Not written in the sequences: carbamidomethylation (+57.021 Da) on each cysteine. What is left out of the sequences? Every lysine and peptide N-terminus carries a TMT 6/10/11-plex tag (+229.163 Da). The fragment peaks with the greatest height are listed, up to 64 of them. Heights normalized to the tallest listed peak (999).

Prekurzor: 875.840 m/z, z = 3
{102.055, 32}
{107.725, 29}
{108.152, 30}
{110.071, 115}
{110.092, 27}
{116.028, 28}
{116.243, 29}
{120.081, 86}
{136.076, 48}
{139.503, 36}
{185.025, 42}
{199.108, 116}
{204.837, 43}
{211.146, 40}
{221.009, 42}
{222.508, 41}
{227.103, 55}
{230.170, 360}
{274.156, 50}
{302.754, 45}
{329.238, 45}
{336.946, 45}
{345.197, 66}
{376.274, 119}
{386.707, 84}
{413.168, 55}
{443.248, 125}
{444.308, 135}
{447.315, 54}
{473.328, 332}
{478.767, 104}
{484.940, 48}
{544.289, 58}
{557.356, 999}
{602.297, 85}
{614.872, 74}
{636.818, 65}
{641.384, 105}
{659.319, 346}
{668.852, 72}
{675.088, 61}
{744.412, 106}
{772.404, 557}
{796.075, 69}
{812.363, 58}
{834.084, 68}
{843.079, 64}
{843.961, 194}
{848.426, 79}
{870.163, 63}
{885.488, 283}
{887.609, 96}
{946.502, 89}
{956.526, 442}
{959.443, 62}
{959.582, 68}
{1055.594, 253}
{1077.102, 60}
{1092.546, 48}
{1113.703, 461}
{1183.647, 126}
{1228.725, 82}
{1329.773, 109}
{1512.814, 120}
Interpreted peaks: 102.06 imm(E); 199.11 internal-PE-CO; 227.10 internal-PE; 230.17 intact tag; 345.20 b1; 376.27 y1; 444.31 y4++; 473.33 y2; 557.36 y6++; 602.30 b4; 614.87 y7++; 641.38 internal-PEGK; 659.32 b5; 744.41 a6; 772.40 b6; 870.16 p-NH3+++; 885.49 b7; 887.61 y4; 956.53 b8; 1055.59 b9; 1077.10 b17++; 1113.70 y6; 1183.65 b10; 1228.73 y7; 1329.77 y8; 1512.81 b13
Possible identities: {"DAGEGLLAVQITDPEGKPK": "very high, 99%"}
Modifications: only the fixed ones
Chemical formula: C108[13C]12H200N25[15N]3O36
Monoisotopic mass: 2624.4994 Da
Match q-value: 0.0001
Protein match: Calponin-homology (CH) domain-containing protein (FLNA, A0ABI7VSR4)
Protein positions: 1574-1592
Protein's organism: Felis catus
Measured neutral mass: 2624.498 Da

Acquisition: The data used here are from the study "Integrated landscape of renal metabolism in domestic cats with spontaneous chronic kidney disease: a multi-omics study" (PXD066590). Origin (species): Felis catus. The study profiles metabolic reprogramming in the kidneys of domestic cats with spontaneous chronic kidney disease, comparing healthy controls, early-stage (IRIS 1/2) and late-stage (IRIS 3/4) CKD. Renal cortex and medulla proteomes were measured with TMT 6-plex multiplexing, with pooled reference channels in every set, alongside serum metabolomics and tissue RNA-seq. Sample details: material: kidney medulla. The digest was prepared with trypsin. The spectra were recorded on Orbitrap Fusion Lumos.